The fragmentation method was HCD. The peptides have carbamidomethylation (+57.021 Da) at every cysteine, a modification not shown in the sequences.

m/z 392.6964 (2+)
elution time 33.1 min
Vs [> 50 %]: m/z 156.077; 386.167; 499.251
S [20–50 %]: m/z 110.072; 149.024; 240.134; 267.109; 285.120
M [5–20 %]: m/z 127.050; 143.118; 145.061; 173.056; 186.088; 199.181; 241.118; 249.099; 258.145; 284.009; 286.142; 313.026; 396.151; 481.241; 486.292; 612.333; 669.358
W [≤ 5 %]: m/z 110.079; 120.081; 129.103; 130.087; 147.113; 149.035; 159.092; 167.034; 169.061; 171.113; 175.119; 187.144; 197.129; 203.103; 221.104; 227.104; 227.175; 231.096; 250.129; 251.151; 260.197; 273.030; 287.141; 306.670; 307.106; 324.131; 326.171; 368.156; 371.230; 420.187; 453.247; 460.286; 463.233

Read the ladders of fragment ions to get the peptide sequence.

From precursor m/z 392.6964 and charge 2+, the neutral mass comes to 783.378 Da.

y-ion ladder, read starting at the C-terminus, from H2O plus a proton (19.018):
y1 156.077: +137.059 = H
y2 285.120: +129.043 = E
y3 386.167: +101.047 = T
y4 499.251: +113.084 = L/I
y5 612.333: +113.082 = L/I
y6 669.358: +57.025 = G
The last y ion falls 115.03 short of MH+, which corresponds to perhaps D

Take a proton (1.007) as the start and read the b series from the N-terminus:
b2 173.056: +172.049 = perhaps D + G (order unknown)
b3 286.142: +113.086 = L/I

These singly charged ions give only part of the sequence: {115.03}GLLTEH. Leu and Ile weigh the same, so both are written L.

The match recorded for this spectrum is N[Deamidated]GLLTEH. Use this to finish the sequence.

Gap 115.03 -> N[Deamidated] (115.027)
Total: 783.376 Da calculated, 783.378 Da from the precursor.

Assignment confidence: confident, 99%
Ion assignments: 110.072 = H immonium | 143.118 = internal GL-28 | 145.061 = a2 | 156.077 = y1 | 171.113 = internal GL | 173.056 = b2 | 199.181 = internal LL-28 | 203.103 = internal TE-28 | 227.175 = internal LL | 231.096 = internal TE | 250.129 = y4^2 | 258.145 = a3 | 267.109 = y2-18 | 285.120 = y2 | 286.142 = b3 | 306.670 = y5^2 | 368.156 = y3-18 | 386.167 = y3 | 481.241 = y4-18 | 499.251 = y4 | 612.333 = y5 | 669.358 = y6